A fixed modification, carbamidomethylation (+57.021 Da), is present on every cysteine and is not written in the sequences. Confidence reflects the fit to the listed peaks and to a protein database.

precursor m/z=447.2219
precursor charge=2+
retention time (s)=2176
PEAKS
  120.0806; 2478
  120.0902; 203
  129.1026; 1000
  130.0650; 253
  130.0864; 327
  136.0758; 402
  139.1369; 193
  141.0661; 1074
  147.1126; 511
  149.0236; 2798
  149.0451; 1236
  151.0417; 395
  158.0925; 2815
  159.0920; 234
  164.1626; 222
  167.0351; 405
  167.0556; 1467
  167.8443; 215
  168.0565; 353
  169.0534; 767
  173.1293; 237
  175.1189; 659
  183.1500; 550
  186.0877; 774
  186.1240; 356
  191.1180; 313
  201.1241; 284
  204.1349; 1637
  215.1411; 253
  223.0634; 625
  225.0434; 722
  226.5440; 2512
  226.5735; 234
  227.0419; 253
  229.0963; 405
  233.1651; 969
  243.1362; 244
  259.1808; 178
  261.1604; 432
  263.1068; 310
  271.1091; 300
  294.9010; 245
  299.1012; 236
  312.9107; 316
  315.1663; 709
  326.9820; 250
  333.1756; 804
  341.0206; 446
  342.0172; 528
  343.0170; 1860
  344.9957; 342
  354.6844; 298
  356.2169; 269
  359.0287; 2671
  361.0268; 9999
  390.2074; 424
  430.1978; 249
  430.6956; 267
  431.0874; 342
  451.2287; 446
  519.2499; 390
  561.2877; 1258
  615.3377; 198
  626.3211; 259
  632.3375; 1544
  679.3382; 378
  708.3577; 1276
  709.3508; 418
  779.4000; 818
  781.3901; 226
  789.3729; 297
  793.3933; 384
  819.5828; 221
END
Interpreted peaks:
  120.08 imm. F
  129.10 y1-H2O
  130.09 y1-NH3
  147.11 y1
  158.09 a2
  186.09 b2
  186.12 y2-H2O
  204.13 y2
  315.17 y3-H2O
  333.18 y3
  354.68 y6 2+
  390.21 y7 2+
  561.29 y5
  708.36 y6
  779.40 y7
Hits:
1) NAFDLEGK	0.99
Mods: none
Calculated mass: 892.4290 Da
Stretches of unproven order: D4-L5

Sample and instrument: Organism of origin: Fomitopsis pinicola. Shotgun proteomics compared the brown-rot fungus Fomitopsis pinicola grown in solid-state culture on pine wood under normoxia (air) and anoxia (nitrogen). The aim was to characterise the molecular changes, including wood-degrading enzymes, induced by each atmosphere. Digestion enzyme: trypsin. Data acquired on Orbitrap Exploris 480.